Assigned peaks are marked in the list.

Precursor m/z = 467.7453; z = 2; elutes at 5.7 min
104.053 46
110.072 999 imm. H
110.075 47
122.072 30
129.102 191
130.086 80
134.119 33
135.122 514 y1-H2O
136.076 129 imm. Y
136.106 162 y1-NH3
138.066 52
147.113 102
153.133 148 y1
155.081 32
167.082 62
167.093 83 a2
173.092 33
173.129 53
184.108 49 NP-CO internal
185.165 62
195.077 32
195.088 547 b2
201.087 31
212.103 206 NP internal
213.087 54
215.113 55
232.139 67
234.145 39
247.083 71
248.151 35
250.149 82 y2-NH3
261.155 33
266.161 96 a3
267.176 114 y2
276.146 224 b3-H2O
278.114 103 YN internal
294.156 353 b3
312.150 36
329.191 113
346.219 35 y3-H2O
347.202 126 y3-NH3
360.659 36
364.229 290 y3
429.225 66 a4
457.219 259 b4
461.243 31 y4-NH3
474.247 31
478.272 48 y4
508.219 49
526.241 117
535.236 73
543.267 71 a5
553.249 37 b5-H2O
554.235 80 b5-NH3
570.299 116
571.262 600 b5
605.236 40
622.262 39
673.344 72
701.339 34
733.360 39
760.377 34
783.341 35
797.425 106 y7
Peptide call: HGVYNPNK(+6)
ID confidence: 0.99
Formula: C35[13C]6H61N13O12 | Intensity explained: 73% | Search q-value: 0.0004 | Protein match: Malate dehydrogenase, mitochondrial (Mdh2, P08249) | Residues: 158-165 | Protein's organism: Mus musculus | Residues the ladder does not order: none

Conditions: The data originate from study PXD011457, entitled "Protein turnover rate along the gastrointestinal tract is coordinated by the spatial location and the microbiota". Taxon: Mus musculus. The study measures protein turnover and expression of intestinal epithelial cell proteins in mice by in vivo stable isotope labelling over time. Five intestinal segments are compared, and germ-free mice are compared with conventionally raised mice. Sample conditions: treatment: germ-free. The enzyme used for digestion was trypsin. Fragmentation method: HCD.